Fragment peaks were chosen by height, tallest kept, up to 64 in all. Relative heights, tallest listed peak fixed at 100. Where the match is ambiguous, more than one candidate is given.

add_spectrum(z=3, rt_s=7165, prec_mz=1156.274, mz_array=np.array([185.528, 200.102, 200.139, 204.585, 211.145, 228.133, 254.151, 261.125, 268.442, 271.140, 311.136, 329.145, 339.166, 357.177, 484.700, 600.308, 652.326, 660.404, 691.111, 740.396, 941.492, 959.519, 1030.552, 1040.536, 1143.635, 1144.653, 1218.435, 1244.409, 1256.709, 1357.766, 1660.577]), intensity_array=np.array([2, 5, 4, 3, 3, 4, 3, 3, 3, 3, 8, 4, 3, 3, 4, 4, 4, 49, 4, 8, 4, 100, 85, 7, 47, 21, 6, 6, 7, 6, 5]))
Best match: ASLEQAQAQLAQAELNLQDSTLIAPSDGTLLTR
Chance of being right: 0.90
PTMs: none; Chemical formula: C147H248N42O54; Monoisotopic mass: 3465.7951 Da; Intensity explained: 81%; Backbone bonds with an ion: 7 of 32; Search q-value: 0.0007; Measured neutral mass: 3465.800 Da
Explained peaks: 660.404 y6, 959.519 y9, 1030.552 y10, 1143.635 y11, 1256.709 y12, 1357.766 y13, 1040.536 b10, 254.151 b3-H2O, 200.102 internal-QA, 200.139 internal-LN-CO, 228.133 internal-LN, 271.140 internal-AQA, 311.136 internal-EQA-H2O, 329.145 internal-EQA, 339.166 internal-ELN-H2O, 357.177 internal-ELN

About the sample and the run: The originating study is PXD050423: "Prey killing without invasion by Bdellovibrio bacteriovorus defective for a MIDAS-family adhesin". Digested with trypsin. Fragment spectra were generated by HCD and measured on Q Exactive.